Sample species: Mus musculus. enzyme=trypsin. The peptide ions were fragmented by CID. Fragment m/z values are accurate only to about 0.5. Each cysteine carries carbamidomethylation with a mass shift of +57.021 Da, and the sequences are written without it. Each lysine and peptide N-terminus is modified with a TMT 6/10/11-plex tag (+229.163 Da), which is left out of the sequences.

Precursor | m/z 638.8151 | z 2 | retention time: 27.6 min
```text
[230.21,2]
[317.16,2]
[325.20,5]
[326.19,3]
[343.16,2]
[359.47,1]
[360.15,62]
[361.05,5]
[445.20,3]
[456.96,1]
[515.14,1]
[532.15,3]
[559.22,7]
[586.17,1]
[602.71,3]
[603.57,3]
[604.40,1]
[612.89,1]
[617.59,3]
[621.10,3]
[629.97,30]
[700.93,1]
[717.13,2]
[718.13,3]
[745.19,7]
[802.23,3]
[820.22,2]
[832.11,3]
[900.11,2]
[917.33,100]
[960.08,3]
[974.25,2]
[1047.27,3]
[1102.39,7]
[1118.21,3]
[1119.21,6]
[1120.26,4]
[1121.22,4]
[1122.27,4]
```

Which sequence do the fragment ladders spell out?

Precursor m/z 638.8151, charge 2+, neutral mass 1275.616 Da.

In the y series, reading runs from the C-terminus and begins at water plus a proton (19.018):
y? 360.15: +341.13 = a gap (residues unknown)
y? 532.15: +172.00 = a gap that could be A + T, or D + G
y? 718.13: +185.98 = W
y? 832.11: +113.98 = N
From the end of the y ladder to the whole peptide (MH+): 444.51 = a gap that could be N + T, or Q + S, after taking off the terminal +229.16

b-ion ladder, read starting at the N-terminus, from a single proton (1.007):
b2 445.20: +444.19 = a gap that could be N + T, or Q + S, after taking off the terminal +229.16
b3 559.22: +114.02 = N
b4 745.19: +185.97 = W
b5 802.23: +57.04 = G
b6 917.33: +115.10 = D
b7 974.25: +56.92 = G
b8 1102.39: +128.14 = Q
MH+ minus water minus the last b ion: 156.22 = R

Partial sequence: (444.19 Da)NWGDGQR.

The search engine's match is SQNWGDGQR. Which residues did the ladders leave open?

444.19 = [TMT6plex]-SQ (calculated 444.254)
Peptide mass: 1275.616 Da (calculated).

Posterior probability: 0.99
Assigned peaks: b6 at 917.33; y3 at 360.15; prec-H2O^2 at 629.97; b4 at 745.19; b8 at 1102.39; b3 at 559.22; y3 13C at 361.05; b5 at 802.23; y6 at 718.13; b2 at 445.20; y7 at 832.11; y5 at 532.15; b7 at 974.25